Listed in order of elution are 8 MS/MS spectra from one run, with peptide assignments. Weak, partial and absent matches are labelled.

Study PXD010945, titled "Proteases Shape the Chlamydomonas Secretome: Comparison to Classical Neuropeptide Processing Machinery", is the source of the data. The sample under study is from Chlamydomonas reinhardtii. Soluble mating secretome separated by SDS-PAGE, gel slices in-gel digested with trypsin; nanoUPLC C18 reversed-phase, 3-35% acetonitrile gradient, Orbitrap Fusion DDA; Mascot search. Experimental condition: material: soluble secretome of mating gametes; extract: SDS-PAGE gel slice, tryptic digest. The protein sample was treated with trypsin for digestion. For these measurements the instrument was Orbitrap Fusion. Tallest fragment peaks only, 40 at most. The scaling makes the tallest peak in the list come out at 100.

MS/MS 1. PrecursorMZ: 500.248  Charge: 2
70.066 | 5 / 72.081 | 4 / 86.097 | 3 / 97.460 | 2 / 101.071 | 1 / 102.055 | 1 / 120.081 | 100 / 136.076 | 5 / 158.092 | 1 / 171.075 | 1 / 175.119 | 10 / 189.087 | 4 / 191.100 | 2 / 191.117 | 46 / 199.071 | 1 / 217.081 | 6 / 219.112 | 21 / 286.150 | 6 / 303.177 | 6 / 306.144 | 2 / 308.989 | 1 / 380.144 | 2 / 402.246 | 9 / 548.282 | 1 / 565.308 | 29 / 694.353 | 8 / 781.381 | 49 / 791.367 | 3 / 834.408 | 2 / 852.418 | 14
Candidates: {"FASEYVQR": 0.99}
PTMs: none
Matched intensity: 95%
Observed mass: 998.481 Da
Peak assignments: imm(V) = 72.081 | imm(Q) = 101.071 | imm(E) = 102.055 | imm(F) = 120.081 | imm(Y) = 136.076 | y1-NH3 = 158.092 | y1 = 175.119 | int SE-CO = 189.087 | a2 = 191.117 | int SE-H2O = 199.071 | int SE = 217.081 | b2 = 219.112 | y2-NH3 = 286.150 | y2 = 303.177 | b3 = 306.144 | int SEY = 380.144 | y3 = 402.246 | y4-NH3 = 548.282 | y4 = 565.308 | y5 = 694.353 | y6 = 781.381 | y7-H2O = 834.408 | y7 = 852.418

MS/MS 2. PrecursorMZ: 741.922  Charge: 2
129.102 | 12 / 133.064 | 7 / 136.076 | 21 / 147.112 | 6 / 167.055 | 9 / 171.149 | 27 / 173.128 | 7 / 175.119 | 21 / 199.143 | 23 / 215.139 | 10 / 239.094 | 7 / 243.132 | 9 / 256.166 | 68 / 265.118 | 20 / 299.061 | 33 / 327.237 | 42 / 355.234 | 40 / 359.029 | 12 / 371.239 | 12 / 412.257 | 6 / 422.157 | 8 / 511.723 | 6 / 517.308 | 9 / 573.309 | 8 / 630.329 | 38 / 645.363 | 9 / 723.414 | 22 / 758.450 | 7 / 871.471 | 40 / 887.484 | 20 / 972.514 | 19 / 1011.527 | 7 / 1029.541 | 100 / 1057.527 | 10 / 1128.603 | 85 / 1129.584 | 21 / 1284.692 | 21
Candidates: {"VVGVVGTGAIGQQAAR": 0.99}
PTMs: none
Matched intensity: 66%
Observed mass: 1481.829 Da
Peak assignments: a2 = 171.149 | y1 = 175.119 | b2 = 199.143 | b3 = 256.166 | a4 = 327.237 | b4 = 355.234 | y5 = 573.309 | y6 = 630.329 | y9 = 871.471 | y10 = 972.514 | y11-H2O = 1011.527 | y11 = 1029.541 | y12 = 1128.603 | y14 = 1284.692

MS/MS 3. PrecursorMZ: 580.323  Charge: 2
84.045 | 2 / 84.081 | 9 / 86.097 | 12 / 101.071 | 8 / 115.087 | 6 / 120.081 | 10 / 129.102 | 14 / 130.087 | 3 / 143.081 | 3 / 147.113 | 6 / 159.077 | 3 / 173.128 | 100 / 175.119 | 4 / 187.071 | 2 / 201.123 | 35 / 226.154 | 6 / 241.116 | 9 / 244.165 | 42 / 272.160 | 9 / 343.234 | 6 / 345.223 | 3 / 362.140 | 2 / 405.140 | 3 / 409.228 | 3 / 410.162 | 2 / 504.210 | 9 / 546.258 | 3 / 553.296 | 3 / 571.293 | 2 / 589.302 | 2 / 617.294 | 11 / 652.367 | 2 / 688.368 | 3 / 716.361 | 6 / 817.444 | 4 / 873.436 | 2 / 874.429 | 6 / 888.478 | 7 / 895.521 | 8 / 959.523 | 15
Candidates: {"TVAAM[Oxidation]DVLVPK": 0.99}
PTMs: oxidation on M5
Matched intensity: 76%
Observed mass: 1158.631 Da
Peak assignments: imm(K-NH3) = 84.081 | imm(L/I) = 86.097 | int AA-CO = 115.087 | y1-H2O = 129.102 | y1-NH3 = 130.087 | int AA = 143.081 | y1 = 147.113 | a2 = 173.128 | b2 = 201.123 | y2-H2O = 226.154 | y2 = 244.165 | b3 = 272.160 | y3 = 343.234 | int M[Oxidation]DV = 362.140 | int AAM[Oxidation]D = 405.140 | y7^2+ = 409.228 | y7 = 817.444 | y8 = 888.478 | y9-CH4SO = 895.521 | y9 = 959.523

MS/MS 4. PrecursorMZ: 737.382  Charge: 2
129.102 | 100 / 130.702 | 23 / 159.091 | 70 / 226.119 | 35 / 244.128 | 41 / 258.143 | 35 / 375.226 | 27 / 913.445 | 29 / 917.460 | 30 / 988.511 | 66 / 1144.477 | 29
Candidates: {"KDLEAAGVEWVEK": 0.90}
PTMs: none
Matched intensity: 89%
Observed mass: 1472.749 Da
Peak assignments: y1-H2O = 129.102 | imm(W) = 159.091 | b2-H2O = 226.119 | b2 = 244.128 | y2-H2O = 258.143 | y3 = 375.226 | b9 = 913.445 | y8 = 917.460 | y9 = 988.511

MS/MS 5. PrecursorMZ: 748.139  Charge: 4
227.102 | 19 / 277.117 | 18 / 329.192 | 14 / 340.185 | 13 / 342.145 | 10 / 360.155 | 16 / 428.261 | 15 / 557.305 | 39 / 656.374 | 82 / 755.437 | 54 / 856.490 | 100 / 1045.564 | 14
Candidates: {"ETFEPELLSPASHLPASGGNVTVVEVGPR": 0.60}
Observed mass: 2988.527 Da
Peak assignments: int EP = 227.102 | int FE = 277.117 | y3 = 329.192 | int PEL = 340.185 | b3-H2O = 360.155 | y4 = 428.261 | y5 = 557.305 | y6 = 656.374 | y7 = 755.437 | y8 = 856.490

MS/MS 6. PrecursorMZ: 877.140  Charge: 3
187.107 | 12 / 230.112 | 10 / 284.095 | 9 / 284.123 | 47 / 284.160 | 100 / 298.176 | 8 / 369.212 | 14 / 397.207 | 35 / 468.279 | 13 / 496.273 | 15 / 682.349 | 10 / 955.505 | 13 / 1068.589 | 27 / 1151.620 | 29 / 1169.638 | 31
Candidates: {"TPGLLSLGDTLTPVTQQQPADLVPAP": 0.60}
Observed mass: 2628.398 Da
Peak assignments: y2 = 187.107 | int TQ = 230.112 | int PAD = 284.123 | y3 = 284.160 | int TPV = 298.176 | b4 = 369.212 | int PADL = 397.207 | int PGLLS = 468.279 | int PADLV = 496.273 | int PVTQQQ = 682.349 | b10 = 955.505 | b11 = 1068.589 | b12-H2O = 1151.620 | b12 = 1169.638

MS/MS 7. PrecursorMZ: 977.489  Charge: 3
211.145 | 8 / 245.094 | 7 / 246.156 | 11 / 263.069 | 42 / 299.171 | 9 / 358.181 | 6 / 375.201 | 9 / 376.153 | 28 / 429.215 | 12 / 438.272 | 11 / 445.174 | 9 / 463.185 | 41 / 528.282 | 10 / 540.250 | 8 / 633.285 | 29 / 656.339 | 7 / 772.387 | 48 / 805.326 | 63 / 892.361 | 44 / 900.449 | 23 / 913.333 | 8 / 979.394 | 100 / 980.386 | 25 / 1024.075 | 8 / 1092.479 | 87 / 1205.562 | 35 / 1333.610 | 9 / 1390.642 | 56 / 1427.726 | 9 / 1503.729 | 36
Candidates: {"DM[Oxidation]LSPLVQPM[Oxidation]LAVLGQLLSSGDEEEAR": 0.99}
PTMs: oxidation on M2 and oxidation on M10
Matched intensity: 93%
Observed mass: 2929.445 Da
Peak assignments: int PL = 211.145 | int PM[Oxidation] = 245.094 | y2 = 246.156 | b2 = 263.069 | int LGQ = 299.171 | int PM[Oxidation]L = 358.181 | y3 = 375.201 | b3 = 376.153 | int PM[Oxidation]LA = 429.215 | int PLVQ = 438.272 | b4-H2O = 445.174 | b4 = 463.185 | int PM[Oxidation]LAV = 528.282 | y5 = 633.285 | b7 = 772.387 | y7 = 805.326 | y8 = 892.361 | b8 = 900.449 | y9 = 979.394 | y10 = 1092.479 | y11 = 1205.562 | y12 = 1333.610 | y13 = 1390.642 | b13 = 1427.726 | y14 = 1503.729

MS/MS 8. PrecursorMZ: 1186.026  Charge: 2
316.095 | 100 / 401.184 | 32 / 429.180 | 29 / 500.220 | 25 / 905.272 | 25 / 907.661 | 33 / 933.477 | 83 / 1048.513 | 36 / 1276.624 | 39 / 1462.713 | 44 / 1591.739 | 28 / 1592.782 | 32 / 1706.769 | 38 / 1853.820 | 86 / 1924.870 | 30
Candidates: {"EM[Oxidation]GLAFDEWDLDYYTALFR": 0.90}
PTMs: oxidation on M2
Matched intensity: 82%
Observed mass: 2370.037 Da
Peak assignments: b3-H2O = 316.095 | b4-H2O = 429.180 | b5-H2O = 500.220 | y7 = 933.477 | y8 = 1048.513 | y10 = 1276.624 | y11 = 1462.713 | y12 = 1591.739 | y13 = 1706.769 | y14 = 1853.820 | y15 = 1924.870